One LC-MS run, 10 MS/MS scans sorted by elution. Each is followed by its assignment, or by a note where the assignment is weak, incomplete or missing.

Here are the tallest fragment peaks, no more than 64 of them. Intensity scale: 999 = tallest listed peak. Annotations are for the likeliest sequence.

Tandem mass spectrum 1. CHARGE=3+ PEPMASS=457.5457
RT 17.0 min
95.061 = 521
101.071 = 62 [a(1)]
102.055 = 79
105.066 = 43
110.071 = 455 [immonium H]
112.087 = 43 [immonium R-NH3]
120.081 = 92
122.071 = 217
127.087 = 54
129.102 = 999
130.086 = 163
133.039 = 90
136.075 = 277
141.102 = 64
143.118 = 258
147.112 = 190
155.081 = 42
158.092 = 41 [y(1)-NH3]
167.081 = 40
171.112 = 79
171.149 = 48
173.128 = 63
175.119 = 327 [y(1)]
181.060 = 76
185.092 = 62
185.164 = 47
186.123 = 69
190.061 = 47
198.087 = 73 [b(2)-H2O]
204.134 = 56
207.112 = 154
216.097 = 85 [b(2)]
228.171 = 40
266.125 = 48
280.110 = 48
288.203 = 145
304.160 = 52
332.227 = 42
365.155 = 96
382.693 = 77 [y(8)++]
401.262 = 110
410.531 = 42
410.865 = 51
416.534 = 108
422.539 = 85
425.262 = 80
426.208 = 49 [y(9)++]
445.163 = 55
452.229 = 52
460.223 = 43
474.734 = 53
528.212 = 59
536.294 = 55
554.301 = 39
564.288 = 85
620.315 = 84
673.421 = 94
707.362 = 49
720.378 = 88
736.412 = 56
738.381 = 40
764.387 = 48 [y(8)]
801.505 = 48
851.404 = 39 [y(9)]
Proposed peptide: QSSTDSSGGHPGPR picked at isotope +1 (confidence 50%) or none of these (confidence 50%)
Precursor neutral mass: 1369.615 Da (M+1 peak)

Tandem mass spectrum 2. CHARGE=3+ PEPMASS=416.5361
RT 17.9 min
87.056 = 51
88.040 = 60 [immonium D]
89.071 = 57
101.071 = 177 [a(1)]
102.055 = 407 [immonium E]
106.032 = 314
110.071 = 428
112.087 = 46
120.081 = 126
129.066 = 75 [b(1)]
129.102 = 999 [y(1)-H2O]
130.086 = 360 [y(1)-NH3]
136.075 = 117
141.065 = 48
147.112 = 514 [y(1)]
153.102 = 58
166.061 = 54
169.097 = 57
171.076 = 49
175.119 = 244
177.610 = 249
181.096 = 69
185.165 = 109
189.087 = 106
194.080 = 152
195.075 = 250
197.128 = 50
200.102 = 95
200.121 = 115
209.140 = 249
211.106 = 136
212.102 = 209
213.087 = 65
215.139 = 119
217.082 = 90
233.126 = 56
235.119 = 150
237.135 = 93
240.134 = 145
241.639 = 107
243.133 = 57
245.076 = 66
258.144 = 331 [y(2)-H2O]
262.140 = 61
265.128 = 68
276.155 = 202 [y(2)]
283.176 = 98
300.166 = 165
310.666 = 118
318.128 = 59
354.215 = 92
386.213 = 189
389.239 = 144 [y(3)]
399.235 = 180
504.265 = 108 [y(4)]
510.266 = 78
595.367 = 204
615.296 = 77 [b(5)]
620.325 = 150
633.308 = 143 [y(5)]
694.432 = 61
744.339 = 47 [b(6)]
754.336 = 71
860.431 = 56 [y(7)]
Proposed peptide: [Carbamidomethyl]-AQMVQEDLEK (confidence 55%) or AQM[Carbamidomethyl]VQEDLEK (confidence 15%) or none of these (confidence 30%)
Precursor neutral mass: 1246.586 Da

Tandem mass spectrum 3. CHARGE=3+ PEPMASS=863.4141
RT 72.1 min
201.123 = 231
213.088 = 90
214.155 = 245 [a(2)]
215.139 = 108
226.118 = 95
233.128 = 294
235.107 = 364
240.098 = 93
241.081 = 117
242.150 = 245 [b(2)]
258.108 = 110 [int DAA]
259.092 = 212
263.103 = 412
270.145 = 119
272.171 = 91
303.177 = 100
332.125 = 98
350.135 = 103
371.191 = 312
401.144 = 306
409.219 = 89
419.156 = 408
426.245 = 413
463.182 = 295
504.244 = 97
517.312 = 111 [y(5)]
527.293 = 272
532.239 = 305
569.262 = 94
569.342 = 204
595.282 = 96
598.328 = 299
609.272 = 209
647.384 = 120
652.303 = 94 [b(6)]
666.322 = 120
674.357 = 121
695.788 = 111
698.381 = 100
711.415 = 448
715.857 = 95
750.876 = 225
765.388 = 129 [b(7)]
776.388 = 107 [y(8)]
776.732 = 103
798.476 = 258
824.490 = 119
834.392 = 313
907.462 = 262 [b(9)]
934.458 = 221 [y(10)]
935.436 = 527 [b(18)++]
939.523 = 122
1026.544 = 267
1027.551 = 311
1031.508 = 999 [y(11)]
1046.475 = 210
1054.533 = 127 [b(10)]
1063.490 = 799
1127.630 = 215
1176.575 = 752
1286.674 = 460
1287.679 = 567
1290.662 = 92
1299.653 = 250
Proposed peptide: [Carbamidomethyl]-LASGEHIAAFC[Carbamidomethyl]LTEPASGSDAASIR (confidence 30%) or none of these (confidence 70%)
Precursor neutral mass: 2587.220 Da

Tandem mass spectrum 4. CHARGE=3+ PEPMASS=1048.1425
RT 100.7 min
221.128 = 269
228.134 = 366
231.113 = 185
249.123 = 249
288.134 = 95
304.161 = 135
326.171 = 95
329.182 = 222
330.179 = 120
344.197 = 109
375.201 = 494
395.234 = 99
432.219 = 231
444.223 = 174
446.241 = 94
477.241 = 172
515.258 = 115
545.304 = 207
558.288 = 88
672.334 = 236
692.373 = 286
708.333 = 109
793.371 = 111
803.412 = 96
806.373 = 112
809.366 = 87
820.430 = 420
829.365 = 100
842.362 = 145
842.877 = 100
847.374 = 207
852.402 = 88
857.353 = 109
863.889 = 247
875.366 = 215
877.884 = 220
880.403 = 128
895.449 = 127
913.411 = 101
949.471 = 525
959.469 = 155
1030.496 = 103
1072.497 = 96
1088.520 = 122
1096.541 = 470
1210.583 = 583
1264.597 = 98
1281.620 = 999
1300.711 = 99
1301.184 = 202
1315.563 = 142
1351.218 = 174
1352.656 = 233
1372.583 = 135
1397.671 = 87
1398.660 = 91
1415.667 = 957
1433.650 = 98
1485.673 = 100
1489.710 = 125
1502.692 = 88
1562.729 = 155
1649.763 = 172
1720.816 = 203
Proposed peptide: unidentified
Precursor neutral mass: 3141.406 Da

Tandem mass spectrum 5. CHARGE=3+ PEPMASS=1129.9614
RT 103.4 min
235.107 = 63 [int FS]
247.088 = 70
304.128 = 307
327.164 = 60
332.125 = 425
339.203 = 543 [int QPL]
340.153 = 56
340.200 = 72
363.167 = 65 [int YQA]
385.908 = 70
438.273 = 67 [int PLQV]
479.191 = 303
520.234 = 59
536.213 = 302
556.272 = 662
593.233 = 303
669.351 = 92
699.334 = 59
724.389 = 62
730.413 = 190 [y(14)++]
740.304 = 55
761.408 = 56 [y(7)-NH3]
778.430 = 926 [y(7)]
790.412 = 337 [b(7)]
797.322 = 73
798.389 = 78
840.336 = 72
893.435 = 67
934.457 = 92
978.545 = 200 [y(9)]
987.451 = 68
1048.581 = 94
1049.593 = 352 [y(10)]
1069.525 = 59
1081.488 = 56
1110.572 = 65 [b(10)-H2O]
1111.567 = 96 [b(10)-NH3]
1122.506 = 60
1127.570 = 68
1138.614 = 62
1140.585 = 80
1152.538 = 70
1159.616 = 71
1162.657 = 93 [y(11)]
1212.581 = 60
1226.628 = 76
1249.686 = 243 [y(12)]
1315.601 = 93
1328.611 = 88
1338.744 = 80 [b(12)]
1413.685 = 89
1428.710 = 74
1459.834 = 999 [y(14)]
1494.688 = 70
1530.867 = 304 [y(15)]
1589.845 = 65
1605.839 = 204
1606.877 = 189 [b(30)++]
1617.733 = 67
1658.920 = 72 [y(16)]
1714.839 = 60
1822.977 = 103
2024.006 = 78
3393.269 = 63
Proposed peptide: KLFSDAQPLQPLQVYQAPLSLATVPHQALGR picked at isotope +1 (confidence 90%)
Source protein: Histone deacetylase 5 (HDAC5, Q9UQL6)
Taxon: Homo sapiens
Precursor neutral mass: 3386.862 Da (M+1 peak)

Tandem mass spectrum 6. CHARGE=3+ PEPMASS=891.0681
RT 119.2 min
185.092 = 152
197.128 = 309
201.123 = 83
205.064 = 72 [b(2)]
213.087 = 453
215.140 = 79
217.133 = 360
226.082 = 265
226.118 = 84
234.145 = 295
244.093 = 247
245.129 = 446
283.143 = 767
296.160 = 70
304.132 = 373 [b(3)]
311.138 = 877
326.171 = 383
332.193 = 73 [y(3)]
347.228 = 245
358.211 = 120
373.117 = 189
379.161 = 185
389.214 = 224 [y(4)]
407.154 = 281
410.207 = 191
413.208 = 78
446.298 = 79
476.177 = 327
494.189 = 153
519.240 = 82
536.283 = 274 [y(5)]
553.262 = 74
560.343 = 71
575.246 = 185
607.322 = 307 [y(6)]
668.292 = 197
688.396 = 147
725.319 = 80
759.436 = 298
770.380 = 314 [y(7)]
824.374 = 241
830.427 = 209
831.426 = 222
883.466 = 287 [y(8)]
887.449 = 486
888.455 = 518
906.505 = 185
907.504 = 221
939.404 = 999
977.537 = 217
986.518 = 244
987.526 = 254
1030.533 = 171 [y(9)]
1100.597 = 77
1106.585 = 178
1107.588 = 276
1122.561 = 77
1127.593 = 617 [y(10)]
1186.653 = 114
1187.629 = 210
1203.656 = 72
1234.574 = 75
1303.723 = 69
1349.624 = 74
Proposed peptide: M[Oxidation]GVLFC[Carbamidomethyl]SSC[Carbamidomethyl]C[Carbamidomethyl]PDLPFIYAFGGQK picked at isotope +1 (confidence 90%)
Source protein: Periodic tryptophan protein 1 homolog (PWP1, Q13610)
Taxon: Homo sapiens
Precursor neutral mass: 2670.182 Da (M+1 peak)

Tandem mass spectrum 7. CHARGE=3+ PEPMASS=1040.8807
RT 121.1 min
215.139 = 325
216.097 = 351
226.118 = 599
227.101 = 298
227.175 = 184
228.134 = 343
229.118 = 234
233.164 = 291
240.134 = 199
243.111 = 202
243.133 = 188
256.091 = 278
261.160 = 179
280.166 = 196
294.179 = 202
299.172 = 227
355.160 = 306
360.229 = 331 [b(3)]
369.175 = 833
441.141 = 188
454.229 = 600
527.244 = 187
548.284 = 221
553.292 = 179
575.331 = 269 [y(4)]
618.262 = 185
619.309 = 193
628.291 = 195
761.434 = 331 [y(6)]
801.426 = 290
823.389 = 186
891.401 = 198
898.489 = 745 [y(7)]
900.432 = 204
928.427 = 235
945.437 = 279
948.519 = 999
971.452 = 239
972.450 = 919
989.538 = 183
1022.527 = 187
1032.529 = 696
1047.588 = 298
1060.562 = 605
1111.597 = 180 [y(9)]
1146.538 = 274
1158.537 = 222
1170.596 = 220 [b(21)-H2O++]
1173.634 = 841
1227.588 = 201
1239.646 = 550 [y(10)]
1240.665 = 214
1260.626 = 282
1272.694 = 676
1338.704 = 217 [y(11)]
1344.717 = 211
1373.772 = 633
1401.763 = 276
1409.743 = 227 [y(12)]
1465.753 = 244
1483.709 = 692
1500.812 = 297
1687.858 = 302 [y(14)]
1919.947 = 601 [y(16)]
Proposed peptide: IVFLNTDPSIVMTYDAVQNVHSVWTLR picked at isotope +2 (confidence 85%) or IVFLN[Deamidated]TDPSIVMTYDAVQNVHSVWTLR picked at isotope +1 (confidence 5%)
Source protein: Anaphase-promoting complex subunit 1 (ANAPC1, Q9H1A4)
Taxon: Homo sapiens
Precursor neutral mass: 3119.620 Da (M+2 peak)

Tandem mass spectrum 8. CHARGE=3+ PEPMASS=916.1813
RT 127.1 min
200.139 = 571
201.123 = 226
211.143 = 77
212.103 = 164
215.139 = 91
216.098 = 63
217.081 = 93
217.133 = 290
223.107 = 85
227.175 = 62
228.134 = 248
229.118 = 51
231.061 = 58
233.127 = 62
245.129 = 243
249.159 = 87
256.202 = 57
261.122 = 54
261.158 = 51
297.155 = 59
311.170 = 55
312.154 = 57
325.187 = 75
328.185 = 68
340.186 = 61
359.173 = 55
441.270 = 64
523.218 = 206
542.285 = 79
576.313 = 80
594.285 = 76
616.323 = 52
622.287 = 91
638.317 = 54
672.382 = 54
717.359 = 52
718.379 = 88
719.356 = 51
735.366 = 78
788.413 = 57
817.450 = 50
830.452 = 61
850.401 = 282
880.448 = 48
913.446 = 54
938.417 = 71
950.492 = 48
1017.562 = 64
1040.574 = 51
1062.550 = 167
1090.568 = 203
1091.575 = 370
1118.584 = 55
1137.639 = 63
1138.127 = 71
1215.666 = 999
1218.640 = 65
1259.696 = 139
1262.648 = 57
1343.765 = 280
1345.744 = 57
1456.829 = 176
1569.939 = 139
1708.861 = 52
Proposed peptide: unknown
Precursor neutral mass: 2745.522 Da

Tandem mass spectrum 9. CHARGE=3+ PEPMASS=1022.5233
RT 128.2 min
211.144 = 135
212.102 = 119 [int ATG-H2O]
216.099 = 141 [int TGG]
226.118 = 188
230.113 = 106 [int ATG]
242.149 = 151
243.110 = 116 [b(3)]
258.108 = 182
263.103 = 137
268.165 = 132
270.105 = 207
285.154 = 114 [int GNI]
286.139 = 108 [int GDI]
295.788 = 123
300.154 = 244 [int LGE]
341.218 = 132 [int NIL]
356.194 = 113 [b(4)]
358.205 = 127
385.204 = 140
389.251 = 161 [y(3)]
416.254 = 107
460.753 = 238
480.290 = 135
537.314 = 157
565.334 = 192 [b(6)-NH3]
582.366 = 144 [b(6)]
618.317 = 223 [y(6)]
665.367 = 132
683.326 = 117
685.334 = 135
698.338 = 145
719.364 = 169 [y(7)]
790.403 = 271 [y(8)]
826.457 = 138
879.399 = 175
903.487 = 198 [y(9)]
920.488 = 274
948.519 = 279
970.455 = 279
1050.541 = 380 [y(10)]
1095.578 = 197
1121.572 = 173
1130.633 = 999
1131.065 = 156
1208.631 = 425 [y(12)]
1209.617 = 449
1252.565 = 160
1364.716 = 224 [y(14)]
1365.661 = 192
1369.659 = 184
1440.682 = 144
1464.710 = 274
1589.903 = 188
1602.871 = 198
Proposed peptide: AGNILLGEDGSVQIADFGVSAFLATGGDITR picked at isotope +1 (confidence 85%) or none of these (confidence 15%)
Source protein: Serine/threonine-protein kinase OSR1 (OXSR1, O95747)
Taxon: Homo sapiens
Precursor neutral mass: 3064.548 Da (M+1 peak)

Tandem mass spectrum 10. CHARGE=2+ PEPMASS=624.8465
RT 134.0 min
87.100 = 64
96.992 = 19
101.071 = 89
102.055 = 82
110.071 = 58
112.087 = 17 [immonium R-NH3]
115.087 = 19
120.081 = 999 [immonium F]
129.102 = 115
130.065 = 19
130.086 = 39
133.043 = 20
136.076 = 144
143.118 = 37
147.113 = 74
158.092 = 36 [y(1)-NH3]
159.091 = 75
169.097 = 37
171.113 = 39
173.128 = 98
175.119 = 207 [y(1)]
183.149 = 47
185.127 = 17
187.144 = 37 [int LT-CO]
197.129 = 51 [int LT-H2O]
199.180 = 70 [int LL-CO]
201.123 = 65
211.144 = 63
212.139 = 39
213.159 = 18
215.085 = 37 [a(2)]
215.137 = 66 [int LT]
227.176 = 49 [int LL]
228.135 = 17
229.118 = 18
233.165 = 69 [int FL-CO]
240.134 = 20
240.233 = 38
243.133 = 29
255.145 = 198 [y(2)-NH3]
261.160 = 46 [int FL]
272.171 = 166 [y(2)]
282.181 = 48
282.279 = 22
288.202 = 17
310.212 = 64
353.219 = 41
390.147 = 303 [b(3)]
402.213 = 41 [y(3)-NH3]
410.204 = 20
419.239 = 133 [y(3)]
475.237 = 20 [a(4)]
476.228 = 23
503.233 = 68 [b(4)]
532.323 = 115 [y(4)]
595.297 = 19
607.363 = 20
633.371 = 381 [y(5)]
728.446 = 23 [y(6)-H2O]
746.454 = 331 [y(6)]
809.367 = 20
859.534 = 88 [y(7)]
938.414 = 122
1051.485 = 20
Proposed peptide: C[Pyro-carbamidomethyl]VFLLTLFPR (confidence 70%) or none of these (confidence 30%)
Precursor neutral mass: 1247.678 Da

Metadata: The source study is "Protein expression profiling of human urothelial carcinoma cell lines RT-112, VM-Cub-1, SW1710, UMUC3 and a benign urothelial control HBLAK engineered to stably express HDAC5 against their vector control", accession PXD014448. This sample is of Homo sapiens origin. The study examines how stable lentiviral overexpression of HDAC5 changes the proteome of four urothelial carcinoma cell lines (RT112, VM-Cub-1, SW1710, UM-UC-3), each compared with its vector-only control. A benign immortalized urothelial cell line (HBLAK) with vector only was included as a non-cancerous reference. Experimental condition: strain: UM-UC-3; material: cultured cells; genotype: HDAC5 overexpression (lentiviral); health: urothelial carcinoma; medium: DMEM GlutaMAX with 10% fetal calf serum. For digestion, trypsin was used. Instrument = Q Exactive; fragmentation = HCD.